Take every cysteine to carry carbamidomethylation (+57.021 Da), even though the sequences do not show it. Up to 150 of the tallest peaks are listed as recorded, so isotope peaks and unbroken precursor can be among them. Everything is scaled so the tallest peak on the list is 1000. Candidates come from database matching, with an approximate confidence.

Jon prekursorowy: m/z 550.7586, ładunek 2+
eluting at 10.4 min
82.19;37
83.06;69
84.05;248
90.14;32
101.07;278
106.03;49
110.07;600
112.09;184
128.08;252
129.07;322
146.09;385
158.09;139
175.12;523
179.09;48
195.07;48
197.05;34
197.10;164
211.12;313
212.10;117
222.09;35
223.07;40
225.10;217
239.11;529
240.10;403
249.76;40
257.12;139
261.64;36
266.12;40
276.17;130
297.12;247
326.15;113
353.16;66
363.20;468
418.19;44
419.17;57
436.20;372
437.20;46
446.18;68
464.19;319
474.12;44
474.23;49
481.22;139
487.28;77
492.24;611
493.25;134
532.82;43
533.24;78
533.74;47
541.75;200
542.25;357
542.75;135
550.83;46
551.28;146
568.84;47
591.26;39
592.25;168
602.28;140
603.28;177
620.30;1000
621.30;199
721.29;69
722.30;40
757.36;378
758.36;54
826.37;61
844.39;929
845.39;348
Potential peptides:
#1 QQSHQESTR (99%)
Mods: none | Theoretical neutral mass: 1099.5006 Da | Precursor error: +1.8 ppm | Cleavages seen: 7 of 8 | From protein: Filaggrin (FLG, P20930) | Precursor neutral mass: 1099.503 Da
Annotation: 84.05: imm. E-H2O, 101.07: a1, 110.07: imm. H, 112.09: imm. R-NH3, 158.09: y1-NH3, 175.12: y1, 197.10: internal SH-CO, 225.10: internal SH, 239.11: b2-H2O, 240.10: b2-NH3, 257.12: b2, 266.12: internal HQ, 276.17: y2, 326.15: b3-H2O, 353.16: internal QSH, 363.20: y3, 464.19: b4-NH3, 474.23: y4-H2O, 481.22: b4, 492.24: y4, 493.25: y4 M+1, 541.75: precursor-H2O^2, 542.25: precursor-NH3^2, 542.75: precursor-NH3^2 M+1, 591.26: b5-H2O, 592.25: b5-NH3, 603.28: y5-NH3, 620.30: y5, 621.30: y5 M+1, 721.29: b6-NH3, 757.36: y6, 758.36: y6 M+1, 844.39: y7, 845.39: y7 M+1

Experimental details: The biological material was derived from Homo sapiens. The sample: material: cell line; strain: OVCAR3. Protein cleavage by trypsin. Peptides were fragmented with HCD.